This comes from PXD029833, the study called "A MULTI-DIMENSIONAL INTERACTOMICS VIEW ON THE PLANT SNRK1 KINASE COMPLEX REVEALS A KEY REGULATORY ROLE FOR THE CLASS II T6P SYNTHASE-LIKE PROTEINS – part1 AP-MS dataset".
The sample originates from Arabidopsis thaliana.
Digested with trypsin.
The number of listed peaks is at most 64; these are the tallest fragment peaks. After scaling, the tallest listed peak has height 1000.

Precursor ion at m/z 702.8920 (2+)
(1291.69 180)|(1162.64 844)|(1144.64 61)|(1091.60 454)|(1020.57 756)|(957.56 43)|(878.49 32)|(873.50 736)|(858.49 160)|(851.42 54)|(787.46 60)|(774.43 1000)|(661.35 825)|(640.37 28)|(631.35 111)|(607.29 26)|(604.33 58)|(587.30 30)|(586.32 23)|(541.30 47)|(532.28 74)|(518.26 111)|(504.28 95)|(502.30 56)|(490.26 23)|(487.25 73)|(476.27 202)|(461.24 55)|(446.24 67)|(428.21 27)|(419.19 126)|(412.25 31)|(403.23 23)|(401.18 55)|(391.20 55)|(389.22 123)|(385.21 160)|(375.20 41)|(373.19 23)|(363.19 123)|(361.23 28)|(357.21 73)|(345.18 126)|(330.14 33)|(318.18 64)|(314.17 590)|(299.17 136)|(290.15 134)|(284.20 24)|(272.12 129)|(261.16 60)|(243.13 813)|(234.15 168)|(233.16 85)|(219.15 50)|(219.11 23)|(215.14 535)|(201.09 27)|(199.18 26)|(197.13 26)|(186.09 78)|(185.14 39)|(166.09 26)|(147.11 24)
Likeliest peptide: IEAAFVLGQLESK [confident, 99%]
Elemental formula: C64H105N15O20 | Explained intensity: 86% | Bond coverage: 12 of 12 | Neutral mass: 1403.769 Da | Stretches of unproven order: none
Annotated peaks:
774.43: y7
1162.64: y11
661.35: y6
243.13: b2
1020.57: y9
873.50: y8
314.17: b3
215.14: a2
1091.60: y10
476.27: y4
1291.69: y12
234.15: y2
385.21: b4
299.17: LGQ internal
290.15: AAF internal
272.12: EAA internal
345.18: y3-H2O
419.19: EAAF internal
389.22: AAFV internal
363.19: y3
631.35: b6
504.28: a5
186.09: GQ internal
532.28: b5
357.21: a4
318.18: AFV internal
1144.64: y11-H2O
604.33: y5
412.25: LGQL internal
587.30: y5-NH3
428.21: GQLE internal
201.09: EA internal
147.11: y1
586.32: y5-H2O
219.11: AF internal